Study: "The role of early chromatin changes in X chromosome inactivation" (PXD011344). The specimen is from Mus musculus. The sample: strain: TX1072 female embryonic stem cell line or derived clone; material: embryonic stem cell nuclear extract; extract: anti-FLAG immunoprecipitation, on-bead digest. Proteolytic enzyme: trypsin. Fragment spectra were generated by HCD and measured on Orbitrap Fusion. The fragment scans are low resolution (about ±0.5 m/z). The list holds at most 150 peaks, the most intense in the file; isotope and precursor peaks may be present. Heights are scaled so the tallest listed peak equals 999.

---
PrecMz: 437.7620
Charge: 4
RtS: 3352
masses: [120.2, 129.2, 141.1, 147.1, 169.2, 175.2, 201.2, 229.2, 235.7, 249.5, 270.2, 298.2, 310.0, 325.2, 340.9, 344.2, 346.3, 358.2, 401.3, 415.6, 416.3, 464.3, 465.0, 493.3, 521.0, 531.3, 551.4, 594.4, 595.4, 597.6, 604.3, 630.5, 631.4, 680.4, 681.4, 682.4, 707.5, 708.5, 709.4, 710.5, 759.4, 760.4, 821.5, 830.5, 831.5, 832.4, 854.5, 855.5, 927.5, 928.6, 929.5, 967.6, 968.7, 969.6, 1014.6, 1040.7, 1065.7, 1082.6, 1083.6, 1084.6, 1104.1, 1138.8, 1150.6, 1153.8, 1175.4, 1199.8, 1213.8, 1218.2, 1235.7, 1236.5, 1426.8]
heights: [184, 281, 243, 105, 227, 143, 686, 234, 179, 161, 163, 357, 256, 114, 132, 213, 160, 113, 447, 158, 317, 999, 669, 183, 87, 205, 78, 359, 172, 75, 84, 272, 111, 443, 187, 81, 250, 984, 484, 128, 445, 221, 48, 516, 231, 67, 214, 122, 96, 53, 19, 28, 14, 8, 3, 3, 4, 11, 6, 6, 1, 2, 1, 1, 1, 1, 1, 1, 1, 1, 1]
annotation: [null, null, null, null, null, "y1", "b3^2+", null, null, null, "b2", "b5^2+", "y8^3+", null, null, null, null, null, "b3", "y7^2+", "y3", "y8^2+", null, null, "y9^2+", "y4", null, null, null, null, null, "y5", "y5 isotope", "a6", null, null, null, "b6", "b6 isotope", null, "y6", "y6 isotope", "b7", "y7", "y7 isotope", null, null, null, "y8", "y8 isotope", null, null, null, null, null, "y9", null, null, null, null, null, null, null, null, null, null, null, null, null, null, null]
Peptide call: LRMPPLIPAEVDKIR
ID confidence: almost certain
Alternative assignments: n/a
Mods: none
Elemental formula: C79H138N22O20S
Explained intensity: 60%
Bond coverage: 11 of 14
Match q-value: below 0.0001
Protein: Microtubule-actin cross-linking factor 1, isoforms 6/7 (Macf1, Q69ZZ9)
Residues: 1833-1847
Organism: Mus musculus
Precursor neutral mass: 1747.019 Da